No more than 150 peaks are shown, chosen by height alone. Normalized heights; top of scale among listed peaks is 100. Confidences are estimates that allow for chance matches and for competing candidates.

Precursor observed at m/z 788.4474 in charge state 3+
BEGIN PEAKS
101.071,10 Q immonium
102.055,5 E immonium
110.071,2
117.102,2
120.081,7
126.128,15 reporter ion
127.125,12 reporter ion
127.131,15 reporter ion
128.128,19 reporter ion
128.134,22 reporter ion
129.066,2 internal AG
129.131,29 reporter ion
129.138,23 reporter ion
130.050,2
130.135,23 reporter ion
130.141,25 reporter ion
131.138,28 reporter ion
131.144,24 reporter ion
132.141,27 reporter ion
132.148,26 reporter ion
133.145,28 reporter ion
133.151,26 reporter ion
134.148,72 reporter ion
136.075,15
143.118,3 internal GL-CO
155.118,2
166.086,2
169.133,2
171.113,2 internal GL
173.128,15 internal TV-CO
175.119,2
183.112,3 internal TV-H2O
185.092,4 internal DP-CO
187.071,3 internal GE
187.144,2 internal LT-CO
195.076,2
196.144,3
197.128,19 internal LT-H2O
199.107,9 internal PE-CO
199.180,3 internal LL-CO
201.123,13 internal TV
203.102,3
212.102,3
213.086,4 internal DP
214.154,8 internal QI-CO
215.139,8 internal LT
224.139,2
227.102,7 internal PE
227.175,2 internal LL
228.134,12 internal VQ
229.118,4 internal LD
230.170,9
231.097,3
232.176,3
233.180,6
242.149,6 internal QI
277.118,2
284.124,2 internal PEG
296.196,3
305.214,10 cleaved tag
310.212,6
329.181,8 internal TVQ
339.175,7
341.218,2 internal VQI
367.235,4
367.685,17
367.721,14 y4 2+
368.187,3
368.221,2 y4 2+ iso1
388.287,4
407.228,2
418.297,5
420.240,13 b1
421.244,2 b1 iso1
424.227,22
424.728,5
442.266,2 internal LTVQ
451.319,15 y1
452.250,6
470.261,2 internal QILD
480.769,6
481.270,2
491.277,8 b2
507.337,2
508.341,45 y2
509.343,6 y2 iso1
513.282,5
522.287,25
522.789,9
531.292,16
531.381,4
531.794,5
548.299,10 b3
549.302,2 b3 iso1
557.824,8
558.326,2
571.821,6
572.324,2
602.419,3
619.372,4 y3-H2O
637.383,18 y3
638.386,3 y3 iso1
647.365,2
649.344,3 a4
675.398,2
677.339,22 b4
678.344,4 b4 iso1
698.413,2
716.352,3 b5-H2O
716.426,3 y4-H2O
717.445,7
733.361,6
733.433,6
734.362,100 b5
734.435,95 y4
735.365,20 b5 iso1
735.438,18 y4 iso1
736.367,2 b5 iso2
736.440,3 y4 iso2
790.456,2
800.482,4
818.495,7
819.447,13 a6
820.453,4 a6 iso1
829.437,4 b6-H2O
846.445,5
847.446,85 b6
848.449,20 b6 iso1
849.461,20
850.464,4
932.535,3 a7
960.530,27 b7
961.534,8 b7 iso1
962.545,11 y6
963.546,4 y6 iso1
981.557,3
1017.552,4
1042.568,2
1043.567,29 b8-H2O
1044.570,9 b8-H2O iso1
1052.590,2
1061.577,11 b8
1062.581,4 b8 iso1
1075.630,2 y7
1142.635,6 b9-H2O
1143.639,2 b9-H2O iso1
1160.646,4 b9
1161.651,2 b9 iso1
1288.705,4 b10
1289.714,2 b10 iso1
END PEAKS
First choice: (+304.21)-DAGEGLLTVQILDPEGK(+304.21)
ID confidence: almost certain
Elemental formula: C92[13C]14H177N21[15N]4O34
Precursor error: -1.6 ppm
Explained intensity: 79%
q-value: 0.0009
Protein's organism: Homo sapiens
Neutral mass: 2362.320 Da
Order not fixed by the main ion series: L12-D13

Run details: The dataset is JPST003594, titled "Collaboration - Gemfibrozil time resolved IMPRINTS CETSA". Sample source (organism): Homo sapiens. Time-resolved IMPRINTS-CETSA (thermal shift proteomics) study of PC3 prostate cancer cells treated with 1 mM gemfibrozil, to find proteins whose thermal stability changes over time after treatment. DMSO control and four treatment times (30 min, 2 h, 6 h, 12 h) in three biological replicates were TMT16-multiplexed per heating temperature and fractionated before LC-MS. Conditions of this sample: strain: PC3; fraction: 8. The proteins had been digested by trypsin. Spectra were recorded on Q Exactive using HCD fragmentation.